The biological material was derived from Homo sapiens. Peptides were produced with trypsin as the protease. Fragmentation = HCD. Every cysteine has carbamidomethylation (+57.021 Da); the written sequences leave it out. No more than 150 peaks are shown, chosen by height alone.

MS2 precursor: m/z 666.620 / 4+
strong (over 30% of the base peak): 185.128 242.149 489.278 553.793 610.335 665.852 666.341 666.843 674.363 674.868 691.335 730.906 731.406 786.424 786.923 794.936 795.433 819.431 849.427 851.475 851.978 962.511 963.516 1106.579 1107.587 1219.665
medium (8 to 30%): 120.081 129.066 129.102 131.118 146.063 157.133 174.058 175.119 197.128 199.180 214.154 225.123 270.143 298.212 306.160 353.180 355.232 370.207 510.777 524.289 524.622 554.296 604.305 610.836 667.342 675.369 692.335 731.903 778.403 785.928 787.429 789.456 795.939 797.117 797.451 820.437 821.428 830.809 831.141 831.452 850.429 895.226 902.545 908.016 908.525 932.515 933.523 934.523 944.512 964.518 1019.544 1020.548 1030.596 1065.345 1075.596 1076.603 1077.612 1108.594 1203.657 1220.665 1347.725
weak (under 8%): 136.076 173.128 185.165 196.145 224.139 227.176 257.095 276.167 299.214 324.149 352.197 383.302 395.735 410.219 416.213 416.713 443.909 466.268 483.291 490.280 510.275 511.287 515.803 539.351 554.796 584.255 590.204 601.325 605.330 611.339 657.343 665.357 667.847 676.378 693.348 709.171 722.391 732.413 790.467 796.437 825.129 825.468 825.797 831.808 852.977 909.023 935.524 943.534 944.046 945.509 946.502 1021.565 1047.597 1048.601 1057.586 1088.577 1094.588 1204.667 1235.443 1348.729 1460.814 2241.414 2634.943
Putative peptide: (ac)-MTSFRLALIQLQISSIKSDNVTR [99%]
Modified residues: acetylation on the N-terminus
Calculated mass: 2662.4476 Da
Share of listed intensity explained: 75%
Backbone bonds with an ion: 18 of 22
From protein: Omega-amidase NIT2 (NIT2, Q9NQR4)
Species: Homo sapiens
Measured neutral mass: 2662.451 Da
Order not fixed by the main ion series: S3-L6, N20-V21
Peak annotations: 120.081 is imm. F | 146.063 is a1 | 157.133 is int LA-CO | 174.058 is b1 | 175.119 is y1 | 185.128 is int LA | 199.180 is int LI-CO | 214.154 is int IQ-CO | 227.176 is int LI | 242.149 is int IQ | 257.095 is b2-H2O | 276.167 is y2 | 298.212 is int LAL | 299.214 is int LAL M+1 | 324.149 is b5-H2O^2 | 355.232 is int LIQ | 370.207 is int QLQ | 410.219 is y7^2 | 416.213 is b7-H2O^2 | 483.291 is int IQLQ | 489.278 is y4 | 490.280 is y4 M+1 | 510.275 is y9^2 | 553.793 is y10^2 | 554.296 is y10^2 M+1 | 554.796 is y10^2 M+2 | 601.325 is y11-H2O^2 | 604.305 is y5 | 610.335 is y11^2 | 610.836 is y11^2 M+1 | 611.339 is y11^2 M+2 | 674.363 is y12^2 | 674.868 is y12^2 M+1 | 675.369 is y12^2 M+2 | 691.335 is y6 | 692.335 is y6 M+1 | 722.391 is y13-NH3^2 | 730.906 is y13^2 | 731.406 is y13^2 M+1 | 731.903 is y13^2 M+2 | 785.928 is y14-H2O^2 | 786.424 is y14-NH3^2 | 786.923 is y14-NH3^2 M+1 | 787.429 is y14-NH3^2 M+2 | 794.936 is y14^2 | 795.433 is y14^2 M+1 | 795.939 is y14^2 M+2 | 796.437 is y14^2 M+3 | 797.117 is y21^3 | 797.451 is y21^3 M+1 | 819.431 is y7 | 820.437 is y7 M+1 | 821.428 is a7 | 830.809 is y22^3 | 831.141 is y22^3 M+1 | 849.427 is b7 | 850.429 is b7 M+1 | 851.475 is y15^2 | 851.978 is y15^2 M+1 | 908.016 is y16^2 | 908.525 is y16^2 M+1 | 909.023 is y16^2 M+2 | 932.515 is y8 | 933.523 is y8 M+1 | 934.523 is y17-H2O^2 | 943.534 is y17^2 | 962.511 is b8 | 963.516 is b8 M+1 | 964.518 is b8 M+2 | 1019.544 is y9 | 1020.548 is y9 M+1 | 1021.565 is b18-H2O^2 | 1047.597 is a9 | 1048.601 is a9 M+1 | 1057.586 is b9-H2O | 1075.596 is b9 | 1076.603 is b9 M+1 | 1077.612 is b9 M+2 | 1088.577 is y10-H2O | 1106.579 is y10 | 1107.587 is y10 M+1 | 1108.594 is y10 M+2 | 1203.657 is b10 | 1204.667 is b10 M+1 | 1219.665 is y11 | 1220.665 is y11 M+1 | 1347.725 is y12 | 1348.729 is y12 M+1 | 1460.814 is y13